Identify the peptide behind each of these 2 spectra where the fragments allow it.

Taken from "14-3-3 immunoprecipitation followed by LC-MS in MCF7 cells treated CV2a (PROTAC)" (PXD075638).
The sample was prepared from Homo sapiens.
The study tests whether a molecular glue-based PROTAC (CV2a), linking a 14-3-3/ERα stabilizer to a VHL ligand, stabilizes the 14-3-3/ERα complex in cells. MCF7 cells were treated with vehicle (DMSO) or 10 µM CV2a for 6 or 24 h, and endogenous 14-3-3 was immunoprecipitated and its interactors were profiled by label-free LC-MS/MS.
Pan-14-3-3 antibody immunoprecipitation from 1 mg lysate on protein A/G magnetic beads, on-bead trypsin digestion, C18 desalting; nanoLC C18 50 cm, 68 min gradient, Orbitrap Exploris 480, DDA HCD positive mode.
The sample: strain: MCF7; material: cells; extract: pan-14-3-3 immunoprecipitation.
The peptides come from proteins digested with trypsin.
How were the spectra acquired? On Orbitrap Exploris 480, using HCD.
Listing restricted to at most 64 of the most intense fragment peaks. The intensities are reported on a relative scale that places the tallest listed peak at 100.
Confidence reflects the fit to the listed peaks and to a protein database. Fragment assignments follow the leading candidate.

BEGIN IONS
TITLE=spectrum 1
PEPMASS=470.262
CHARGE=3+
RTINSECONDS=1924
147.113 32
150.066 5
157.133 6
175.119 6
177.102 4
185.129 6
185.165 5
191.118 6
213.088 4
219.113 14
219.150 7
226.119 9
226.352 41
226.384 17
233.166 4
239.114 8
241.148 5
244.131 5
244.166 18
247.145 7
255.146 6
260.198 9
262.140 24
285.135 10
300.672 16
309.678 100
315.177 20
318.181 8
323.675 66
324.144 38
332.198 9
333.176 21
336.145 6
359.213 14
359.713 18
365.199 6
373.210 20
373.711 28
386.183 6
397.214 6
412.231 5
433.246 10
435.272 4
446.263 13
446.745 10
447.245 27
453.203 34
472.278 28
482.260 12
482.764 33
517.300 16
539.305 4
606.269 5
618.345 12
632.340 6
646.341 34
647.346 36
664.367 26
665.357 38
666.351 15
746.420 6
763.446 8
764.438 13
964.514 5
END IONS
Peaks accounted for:
m/z 147.113: y1+ +K
m/z 262.140: y2+ +D
m/z 333.176: y3+ +A
m/z 446.263: y4+ +I
m/z 517.300: y5+ +A
m/z 664.367: y6+ +F
m/z 763.446: y7+ +V
m/z 315.177: b3+ +GTR
m/z 412.231: b4+ +P
m/z 255.146: b5++ +P
m/z 646.341: b6+ +H
m/z 323.675: b6++
m/z 373.210: b7++ +V
m/z 446.745: b8++ +F
m/z 482.260: b9++ +A
m/z 244.131: y2-H2O+
m/z 647.346: y6-NH3+
m/z 746.420: y7-NH3+
m/z 373.711: y7-NH3++
m/z 618.345: a6+
m/z 318.181: VFA internal
m/z 332.198: FAI internal
Candidates:
1) GTRPPHVFAIADK, probability 0.99
Residues whose order the peaks leave open: G1-R3

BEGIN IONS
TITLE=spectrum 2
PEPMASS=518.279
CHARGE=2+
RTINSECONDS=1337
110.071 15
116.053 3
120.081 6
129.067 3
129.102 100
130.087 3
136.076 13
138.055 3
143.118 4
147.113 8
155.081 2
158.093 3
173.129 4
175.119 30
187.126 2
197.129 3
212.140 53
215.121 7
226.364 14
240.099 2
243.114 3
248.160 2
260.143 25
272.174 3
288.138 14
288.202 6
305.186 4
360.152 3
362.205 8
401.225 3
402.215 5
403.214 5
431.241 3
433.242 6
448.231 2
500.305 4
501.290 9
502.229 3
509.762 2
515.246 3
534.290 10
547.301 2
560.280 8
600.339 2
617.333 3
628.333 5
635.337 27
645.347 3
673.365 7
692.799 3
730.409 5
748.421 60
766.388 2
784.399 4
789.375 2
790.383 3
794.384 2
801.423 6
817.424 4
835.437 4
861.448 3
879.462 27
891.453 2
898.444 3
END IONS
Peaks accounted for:
m/z 147.113: y1+ +K
m/z 248.160: y2+ +T
m/z 305.186: y3+ +G
m/z 362.205: y4+ +G
m/z 433.242: y5+ +A
m/z 534.290: y6+ +T
m/z 635.337: y7+ +T
m/z 748.421: y8+ +L
m/z 879.462: y9+ +M
m/z 288.138: b2+ +[Carbamidomethyl]-VM
m/z 401.225: b3+ +L
m/z 130.087: y1-NH3+
m/z 617.333: y7-H2O+
m/z 730.409: y8-H2O+
m/z 861.448: y9-H2O+
m/z 129.102: a1+
m/z 260.143: a2+
m/z 509.762: precursor-NH3++
m/z 129.067: AG internal
Candidates:
1) [Carbamidomethyl]-VMLTTAGGTK, probability 0.80